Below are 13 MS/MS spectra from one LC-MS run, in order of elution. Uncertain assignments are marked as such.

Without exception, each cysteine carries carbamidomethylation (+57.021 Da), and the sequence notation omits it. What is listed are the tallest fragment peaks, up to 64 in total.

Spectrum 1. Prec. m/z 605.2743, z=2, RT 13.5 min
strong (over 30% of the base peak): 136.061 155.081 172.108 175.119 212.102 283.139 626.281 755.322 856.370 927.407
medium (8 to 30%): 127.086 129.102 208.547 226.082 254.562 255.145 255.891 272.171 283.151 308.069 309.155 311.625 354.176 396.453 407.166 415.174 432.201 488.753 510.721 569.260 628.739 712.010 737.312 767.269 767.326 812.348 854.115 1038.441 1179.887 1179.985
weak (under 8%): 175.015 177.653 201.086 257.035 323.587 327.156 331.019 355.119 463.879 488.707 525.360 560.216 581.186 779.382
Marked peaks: y1+ 175.119 | y2+ 272.171 | y3+ 432.201 | y4+ 569.260 | y5+ 626.281 | y6+ 755.322 | y7+ 856.370 | y8+ 927.407 | b2+ 155.081 | b3+ 283.139 | b4+ 354.176 | y3-NH3+ 415.174 | y6-H2O+ 737.312 | y9-NH3+ 1038.441 | a2+ 127.086 | a3+ 255.145 | int. GHC 355.119
Candidate: (+26)-AGQATEGHCPR
Match probability: 90%
Calculated mass: 1208.5357 Da | Share of listed intensity explained: 58% | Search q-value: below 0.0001 | Stretches of unproven order: A1-G2

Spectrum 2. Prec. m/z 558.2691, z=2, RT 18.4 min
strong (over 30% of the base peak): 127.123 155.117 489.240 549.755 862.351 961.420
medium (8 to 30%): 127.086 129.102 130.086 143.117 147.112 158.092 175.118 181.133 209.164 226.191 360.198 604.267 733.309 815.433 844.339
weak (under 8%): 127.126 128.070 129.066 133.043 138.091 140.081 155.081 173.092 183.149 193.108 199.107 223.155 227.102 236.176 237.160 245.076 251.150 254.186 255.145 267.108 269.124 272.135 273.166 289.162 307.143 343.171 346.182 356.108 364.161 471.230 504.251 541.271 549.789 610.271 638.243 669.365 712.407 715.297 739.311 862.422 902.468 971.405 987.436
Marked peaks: y1+ 175.118 | y3+ 289.162 | y4+ 360.198 | y5+ 489.240 | y6+ 604.267 | y7+ 733.309 | y8+ 862.351 | y9+ 961.420 | b1+ 155.117 | b2+ 254.186 | y1-NH3+ 158.092 | y3-NH3+ 272.135 | y4-NH3+ 343.171 | y5-H2O+ 471.230 | y7-H2O+ 715.297 | y8-H2O+ 844.339 | b2-H2O+ 236.176 | b2-NH3+ 237.160 | b5-NH3+ 610.271 | b6-NH3+ 739.311 | a1+ 127.123 | a2+ 226.191 | precursor-NH3++ 549.755 | int. AG 129.066 | int. ED 245.076
Candidate: (+26)-KVEEDEAGGR
Match probability: 90%
Calculated mass: 1114.5255 Da | Share of listed intensity explained: 68% | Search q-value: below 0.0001 | Stretches of unproven order: none

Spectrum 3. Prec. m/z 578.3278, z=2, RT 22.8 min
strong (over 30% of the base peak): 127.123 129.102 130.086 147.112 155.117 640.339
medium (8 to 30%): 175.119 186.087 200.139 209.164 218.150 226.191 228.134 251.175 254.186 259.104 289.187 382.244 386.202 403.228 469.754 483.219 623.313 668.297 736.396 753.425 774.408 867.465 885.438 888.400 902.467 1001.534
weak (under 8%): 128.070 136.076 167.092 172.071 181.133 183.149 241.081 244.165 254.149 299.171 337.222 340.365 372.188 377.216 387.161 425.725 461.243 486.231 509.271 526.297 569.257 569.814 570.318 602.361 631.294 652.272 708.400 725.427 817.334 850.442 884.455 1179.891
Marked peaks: y1+ 147.112 | y2+ 218.150 | y3+ 289.187 | y4+ 403.228 | y8+ 774.408 | y9+ 902.467 | y10+ 1001.534 | b1+ 155.117 | b2+ 254.186 | b3+ 382.244 | b5+ 526.297 | b6+ 640.339 | b7+ 753.425 | b7++ 377.216 | b8+ 867.465 | b9++ 469.754 | y1-H2O+ 129.102 | y1-NH3+ 130.086 | y2-H2O+ 200.139 | y4-NH3+ 386.202 | y9-H2O+ 884.455 | y9-NH3+ 885.438 | b5-NH3+ 509.271 | b6-NH3+ 623.313 | b7-NH3+ 736.396 | b8-NH3+ 850.442 | b8-NH3++ 425.725 | b9-NH3++ 461.243 | a1+ 127.123 | a2+ 226.191 | a7+ 725.427 | precursor-NH3++ 569.814 | int. GN 172.071 | int. NA 186.087 | int. VQ 228.134 | int. SGN 259.104 | int. INA 299.171 | int. VQSG 372.188 | int. QSGN 387.161 | precursor-NH3++ iso1 570.318
Candidate: (+26)-KVQSGNINAAK
Match probability: 90%
Calculated mass: 1154.6408 Da | Share of listed intensity explained: 81% | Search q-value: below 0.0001 | Stretches of unproven order: S4-G5

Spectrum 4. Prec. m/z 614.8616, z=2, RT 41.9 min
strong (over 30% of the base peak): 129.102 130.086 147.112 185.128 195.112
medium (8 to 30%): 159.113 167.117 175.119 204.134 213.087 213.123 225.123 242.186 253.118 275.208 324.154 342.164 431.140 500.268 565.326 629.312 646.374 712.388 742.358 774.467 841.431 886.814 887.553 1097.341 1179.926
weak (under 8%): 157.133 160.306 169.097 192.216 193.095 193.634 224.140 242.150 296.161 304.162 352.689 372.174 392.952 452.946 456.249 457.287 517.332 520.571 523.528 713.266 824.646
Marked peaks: y1+ 147.112 | y2+ 275.208 | y4+ 517.332 | y5+ 646.374 | y6+ 774.467 | y7+ 887.553 | b2+ 213.123 | b3+ 342.164 | b6+ 712.388 | b7+ 841.431 | y1-H2O+ 129.102 | y1-NH3+ 130.086 | b2-H2O+ 195.112 | b3-H2O+ 324.154 | a2+ 185.128 | int. LK 242.186 | int. EEL 372.174 | int. ELKE 500.268
Candidate: (+26)-VSELKEELKK
Match probability: 65%

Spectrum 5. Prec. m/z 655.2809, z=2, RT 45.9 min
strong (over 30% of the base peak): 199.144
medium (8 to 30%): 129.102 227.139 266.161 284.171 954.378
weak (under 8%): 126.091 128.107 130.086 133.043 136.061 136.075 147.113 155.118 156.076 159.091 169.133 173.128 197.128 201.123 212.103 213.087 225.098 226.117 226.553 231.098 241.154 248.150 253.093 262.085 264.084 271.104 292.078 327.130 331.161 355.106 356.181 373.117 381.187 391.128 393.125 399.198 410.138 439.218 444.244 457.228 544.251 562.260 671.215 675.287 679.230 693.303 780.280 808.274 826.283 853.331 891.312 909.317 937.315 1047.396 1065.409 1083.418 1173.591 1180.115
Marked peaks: y1+ 147.113 | y2+ 284.171 | y3+ 399.198 | y4+ 562.260 | y5+ 693.303 | y6+ 853.331 | y7+ 954.378 | y8+ 1083.418 | b2+ 227.139 | b3+ 356.181 | b4+ 457.228 | y1-H2O+ 129.102 | y1-NH3+ 130.086 | y2-H2O+ 266.161 | y3-H2O+ 381.187 | y4-H2O+ 544.251 | y5-H2O+ 675.287 | y8-H2O+ 1065.409 | b4-H2O+ 439.218 | a2+ 199.144 | int. ET-H2O 213.087 | int. DH-CO 225.098 | int. ET 231.098 | int. DH 253.093 | int. TC 262.085 | int. CM-CO 264.084 | int. CM 292.078 | int. ETC-H2O 373.117 | int. ETC 391.128 | int. TCM 393.125 | int. MYD 410.138 | imm C(cam) 133.043 | imm Y 136.075
Candidate: (+26)-SLETCMYDHK
Match probability: 85%
Calculated mass: 1308.5479 Da | Share of listed intensity explained: 79% | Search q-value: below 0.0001 | Stretches of unproven order: S1-L2

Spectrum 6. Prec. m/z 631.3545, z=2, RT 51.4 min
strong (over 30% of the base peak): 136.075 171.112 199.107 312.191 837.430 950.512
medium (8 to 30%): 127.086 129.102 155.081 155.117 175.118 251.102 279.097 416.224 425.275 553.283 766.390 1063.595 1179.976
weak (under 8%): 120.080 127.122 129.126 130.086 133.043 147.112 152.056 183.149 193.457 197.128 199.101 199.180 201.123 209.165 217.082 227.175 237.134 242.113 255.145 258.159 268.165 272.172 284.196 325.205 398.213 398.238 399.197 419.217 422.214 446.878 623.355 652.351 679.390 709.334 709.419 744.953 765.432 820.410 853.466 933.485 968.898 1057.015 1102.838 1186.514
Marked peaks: y1+ 175.118 | y4+ 416.224 | y5+ 553.283 | y6+ 652.351 | y7+ 766.390 | y8+ 837.430 | y8++ 419.217 | y9+ 950.512 | y10+ 1063.595 | b2+ 199.107 | b3+ 312.191 | b4+ 425.275 | b7+ 709.419 | y4-H2O+ 398.213 | y4-NH3+ 399.197 | y8-NH3+ 820.410 | y9-NH3+ 933.485 | a2+ 171.112 | a3+ 284.196 | int. PG-CO 127.086 | int. PG 155.081 | int. II-CO 199.180 | int. II 227.175 | int. VH 237.134 | int. PGS 242.113 | int. IANV 398.238 | int. ANVH 422.214
Candidate: (+26)-TAIIANVHPGSR
Match probability: 80%

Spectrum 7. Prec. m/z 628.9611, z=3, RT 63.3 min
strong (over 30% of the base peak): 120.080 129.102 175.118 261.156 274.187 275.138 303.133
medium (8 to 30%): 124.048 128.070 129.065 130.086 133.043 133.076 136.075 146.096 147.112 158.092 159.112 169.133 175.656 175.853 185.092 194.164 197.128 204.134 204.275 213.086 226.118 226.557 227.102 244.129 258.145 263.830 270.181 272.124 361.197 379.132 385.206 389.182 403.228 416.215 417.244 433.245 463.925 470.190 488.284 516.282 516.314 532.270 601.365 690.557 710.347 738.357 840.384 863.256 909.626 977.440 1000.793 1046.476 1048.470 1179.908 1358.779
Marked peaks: y1+ 175.118 | y2+ 274.187 | y3+ 403.228 | y4+ 532.270 | y8+ 1046.476 | b2+ 303.133 | b3+ 416.215 | b6+ 738.357 | y1-NH3+ 158.092 | a1+ 146.096 | a2+ 275.138 | imm F 120.080
Candidate: (+26)-FELQHGTEEQQEEVR
Match probability: 90%
Calculated mass: 1883.8650 Da | Share of listed intensity explained: 35% | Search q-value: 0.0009 | Stretches of unproven order: F1-E2, Q4-G6, E8-Q11

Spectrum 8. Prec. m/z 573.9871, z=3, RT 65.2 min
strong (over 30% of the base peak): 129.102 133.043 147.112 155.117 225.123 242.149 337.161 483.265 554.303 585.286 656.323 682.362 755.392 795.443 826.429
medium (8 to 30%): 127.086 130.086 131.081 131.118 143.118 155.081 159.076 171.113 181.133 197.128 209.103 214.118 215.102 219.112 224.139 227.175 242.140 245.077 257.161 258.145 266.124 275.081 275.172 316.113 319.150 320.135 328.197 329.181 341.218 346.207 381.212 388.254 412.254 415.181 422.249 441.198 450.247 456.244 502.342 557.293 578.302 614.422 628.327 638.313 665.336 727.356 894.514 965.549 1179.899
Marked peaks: y1+ 147.112 | y3+ 346.207 | y4+ 483.265 | y5+ 554.303 | y6+ 682.362 | y7+ 795.443 | y8+ 894.514 | y9+ 965.549 | b2+ 242.149 | b3+ 341.218 | b3++ 171.113 | b4+ 456.244 | b5+ 585.286 | b6+ 656.323 | b7+ 755.392 | b8+ 826.429 | y1-H2O+ 129.102 | y1-NH3+ 130.086 | y3-H2O+ 328.197 | y3-NH3+ 329.181 | y6-NH3+ 665.336 | b2-H2O+ 224.139 | b2-NH3+ 225.123 | b6-H2O+ 638.313 | a5+ 557.293 | a6+ 628.327 | int. AH 209.103 | int. VD 215.102 | int. DE 245.077 | int. HQ 266.124 | int. DEA 316.113 | int. QAH 337.161 | int. AVLQ 412.254 | int. VDEA 415.181 | int. LQAH 450.247
Candidate: (+26)-SKVDEAVAVLQAHQAK
Match probability: 85%
Calculated mass: 1718.9315 Da | Share of listed intensity explained: 68% | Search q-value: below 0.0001 | Stretches of unproven order: S1-K2, Q14-A15

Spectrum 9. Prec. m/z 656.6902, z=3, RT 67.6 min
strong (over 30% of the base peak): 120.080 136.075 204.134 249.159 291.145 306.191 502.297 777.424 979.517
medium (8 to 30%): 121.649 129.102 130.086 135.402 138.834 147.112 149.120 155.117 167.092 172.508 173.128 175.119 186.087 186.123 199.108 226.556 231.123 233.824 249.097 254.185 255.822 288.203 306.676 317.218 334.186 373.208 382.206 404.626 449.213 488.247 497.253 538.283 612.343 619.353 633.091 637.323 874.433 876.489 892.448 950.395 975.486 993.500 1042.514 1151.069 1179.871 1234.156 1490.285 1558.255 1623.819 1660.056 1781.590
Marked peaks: y1+ 147.112 | y2+ 204.134 | y3+ 317.218 | y6+ 502.297 | y8+ 777.424 | y9+ 876.489 | b2+ 254.185 | b5+ 619.353 | b7++ 382.206 | b8+ 892.448 | b9+ 993.500 | b9++ 497.253 | y1-H2O+ 129.102 | y1-NH3+ 130.086 | y2-H2O+ 186.123 | b8-H2O+ 874.433 | b9-H2O+ 975.486 | b9-H2O++ 488.247 | int. GGA 186.087 | imm F 120.080
Candidate: (+26)-VKHEVSGETVVFQGGALGK
Match probability: 85%
Calculated mass: 1967.0476 Da | Share of listed intensity explained: 41% | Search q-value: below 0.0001 | Stretches of unproven order: V1-K2, H3-V5, S6-G7, F12-Q13, G14-A16

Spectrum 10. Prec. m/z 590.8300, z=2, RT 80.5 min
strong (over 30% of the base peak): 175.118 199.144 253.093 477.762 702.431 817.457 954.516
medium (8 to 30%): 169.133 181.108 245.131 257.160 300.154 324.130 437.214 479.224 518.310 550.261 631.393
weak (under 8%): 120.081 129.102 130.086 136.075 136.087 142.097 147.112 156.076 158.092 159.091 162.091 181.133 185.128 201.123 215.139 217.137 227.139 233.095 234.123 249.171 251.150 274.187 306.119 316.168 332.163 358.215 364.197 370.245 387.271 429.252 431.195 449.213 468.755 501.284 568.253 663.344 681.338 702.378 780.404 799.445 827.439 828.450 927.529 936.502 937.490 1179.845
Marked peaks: y1+ 175.118 | y2+ 274.187 | y3+ 387.271 | y4+ 518.310 | y5+ 631.393 | y6+ 702.431 | y7+ 817.457 | y8+ 954.516 | y8++ 477.762 | b2+ 227.139 | b3+ 364.197 | b4+ 479.224 | b5+ 550.261 | b6+ 663.344 | y1-NH3+ 158.092 | y2-NH3+ 257.160 | y3-NH3+ 370.245 | y4-NH3+ 501.284 | y7-H2O+ 799.445 | y8-H2O+ 936.502 | y8-NH3+ 937.490 | y8-H2O++ 468.755 | a2+ 199.144 | int. AI 185.128 | int. IM-CO 217.137 | int. IM 245.131 | int. LH 251.150 | int. HD 253.093 | int. DAI 300.154 | int. AIM 316.168 | int. HDA 324.130 | int. IMI 358.215 | int. AIMI 429.252 | int. DAIM 431.195 | int. LHDA 437.214
Candidate: (+26)-SLHDAIMIVR
Match probability: 85%
Calculated mass: 1179.6434 Da | Share of listed intensity explained: 82% | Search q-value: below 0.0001 | Stretches of unproven order: S1-L2

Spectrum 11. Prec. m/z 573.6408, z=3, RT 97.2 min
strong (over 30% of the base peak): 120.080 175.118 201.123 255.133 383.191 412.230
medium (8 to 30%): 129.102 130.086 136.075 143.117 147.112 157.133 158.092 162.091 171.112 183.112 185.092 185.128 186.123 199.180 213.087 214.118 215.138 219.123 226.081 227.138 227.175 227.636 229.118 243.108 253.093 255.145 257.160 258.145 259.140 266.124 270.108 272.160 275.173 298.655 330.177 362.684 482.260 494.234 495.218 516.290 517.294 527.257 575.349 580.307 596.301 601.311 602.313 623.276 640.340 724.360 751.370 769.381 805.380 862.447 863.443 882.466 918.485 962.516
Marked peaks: y1+ 147.112 | y2+ 275.173 | y3+ 412.230 | y4+ 527.257 | y5+ 640.340 | y6+ 769.381 | y7+ 882.466 | b2+ 255.133 | b3+ 383.191 | b4+ 482.260 | b5+ 596.301 | b6+ 724.360 | y1-H2O+ 129.102 | y1-NH3+ 130.086 | y2-H2O+ 257.160 | y2-NH3+ 258.145 | y6-H2O+ 751.370 | a2+ 227.138 | int. LDHQ 494.234 | int. ELDH 495.218
Candidate: (+26)-IDQVNQLLELDHQK
Match probability: 90%
Calculated mass: 1717.8999 Da | Share of listed intensity explained: 40% | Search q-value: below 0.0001 | Stretches of unproven order: I1-D2

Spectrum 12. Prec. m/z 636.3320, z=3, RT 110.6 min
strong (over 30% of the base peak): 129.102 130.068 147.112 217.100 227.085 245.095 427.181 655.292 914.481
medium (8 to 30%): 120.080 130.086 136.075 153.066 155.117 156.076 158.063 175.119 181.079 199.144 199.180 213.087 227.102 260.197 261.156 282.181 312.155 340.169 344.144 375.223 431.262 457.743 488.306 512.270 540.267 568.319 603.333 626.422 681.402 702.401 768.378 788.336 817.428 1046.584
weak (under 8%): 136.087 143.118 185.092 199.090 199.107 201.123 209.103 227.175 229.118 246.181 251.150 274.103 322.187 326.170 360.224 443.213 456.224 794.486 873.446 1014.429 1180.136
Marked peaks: y1+ 147.112 | y3+ 261.156 | y4+ 360.224 | y5+ 431.262 | y6+ 568.319 | y7+ 681.402 | y8+ 794.486 | b1+ 155.117 | b3+ 456.224 | b6+ 788.336 | b8+ 1014.429 | y1-H2O+ 129.102 | y1-NH3+ 130.086
Candidate: (+26)-KWDTCAPEVILHAVGGK
Match probability: 35%

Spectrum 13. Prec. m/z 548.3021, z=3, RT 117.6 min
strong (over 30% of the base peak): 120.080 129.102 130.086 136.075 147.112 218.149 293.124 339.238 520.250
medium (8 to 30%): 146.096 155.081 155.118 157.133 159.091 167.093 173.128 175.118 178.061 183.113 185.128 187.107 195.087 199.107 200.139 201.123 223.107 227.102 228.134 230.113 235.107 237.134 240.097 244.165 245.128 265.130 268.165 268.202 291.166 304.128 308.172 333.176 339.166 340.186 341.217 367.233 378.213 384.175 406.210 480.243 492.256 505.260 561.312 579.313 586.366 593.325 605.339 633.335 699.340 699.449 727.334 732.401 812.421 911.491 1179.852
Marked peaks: no ion series assigned
Candidate: not identified

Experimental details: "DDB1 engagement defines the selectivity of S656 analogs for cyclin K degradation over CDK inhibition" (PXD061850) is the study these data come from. The sample material stems from Homo sapiens. Proteolysis: trypsin. Instrument used: Q Exactive HF. Fragmentation used: HCD.